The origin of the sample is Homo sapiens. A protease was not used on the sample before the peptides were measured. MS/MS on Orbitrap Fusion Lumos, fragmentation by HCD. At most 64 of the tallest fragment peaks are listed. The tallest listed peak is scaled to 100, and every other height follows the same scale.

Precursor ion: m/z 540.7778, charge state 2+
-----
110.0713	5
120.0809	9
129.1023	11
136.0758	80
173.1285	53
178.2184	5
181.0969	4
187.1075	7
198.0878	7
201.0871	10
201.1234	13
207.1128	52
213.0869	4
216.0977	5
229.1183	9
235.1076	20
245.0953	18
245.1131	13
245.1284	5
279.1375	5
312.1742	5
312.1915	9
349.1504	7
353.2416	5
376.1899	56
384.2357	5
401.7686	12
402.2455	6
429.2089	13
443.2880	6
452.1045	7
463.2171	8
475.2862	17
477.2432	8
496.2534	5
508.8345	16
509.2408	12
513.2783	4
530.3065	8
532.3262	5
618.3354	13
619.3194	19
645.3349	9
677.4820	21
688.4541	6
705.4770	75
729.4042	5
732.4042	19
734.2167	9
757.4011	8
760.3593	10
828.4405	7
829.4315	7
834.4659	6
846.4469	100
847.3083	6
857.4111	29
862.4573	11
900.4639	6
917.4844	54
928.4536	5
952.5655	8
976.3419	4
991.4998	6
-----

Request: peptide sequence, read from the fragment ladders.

The neutral mass of the precursor (m/z 540.7778, 2+) is 1079.541 Da.

Reading the y ions from the C-terminus, with water plus a proton (19.018) as the start:
y ion 463.2171: +444.1993 = a gap, left open
y ion 619.3194: +156.1023 = R
y ion 732.4042: +113.0848 = L/I
y ion 846.4469: +114.0427 = N
y ion 917.4844: +71.0375 = A
From the last y ion to the whole peptide (MH+): 163.06 = Y

b series from the N-terminal end, starting value H+ (1.007):
b2 235.1076: +234.1003 = a gap, perhaps A + Y, or F + S, or H + P
b3 349.1504: +114.0428 = N
b5 618.3354: +269.1850 = a gap, perhaps L/I + R
b7 862.4573: +244.1219 = a gap, perhaps F + P, or L/I + M
b8 991.4998: +129.0425 = E
Step from the last b ion to MH+ less water: 71.04 = A

Result: YANLR[gap 244.1219]EA, incomplete where a mass is shown. L is written for L/I.

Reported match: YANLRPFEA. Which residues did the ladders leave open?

244.1219 = PF (calculated 244.121)
Calculated mass 1079.540 Da; observed 1079.541 Da.

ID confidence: 0.99
Marked peaks:
* 120.0809 = F immonium
* 136.0758 = Y immonium
* 201.0871 = y2-H2O
* 207.1128 = a2
* 235.1076 = b2
* 245.1284 = int PF
* 349.1504 = b3
* 384.2357 = int NLR
* 463.2171 = y4
* 496.2534 = b8++
* 618.3354 = b5
* 619.3194 = y5
* 732.4042 = y6
* 828.4405 = y7-H2O
* 834.4659 = a7
* 846.4469 = y7
* 862.4573 = b7
* 900.4639 = y8-NH3
* 917.4844 = y8
* 991.4998 = b8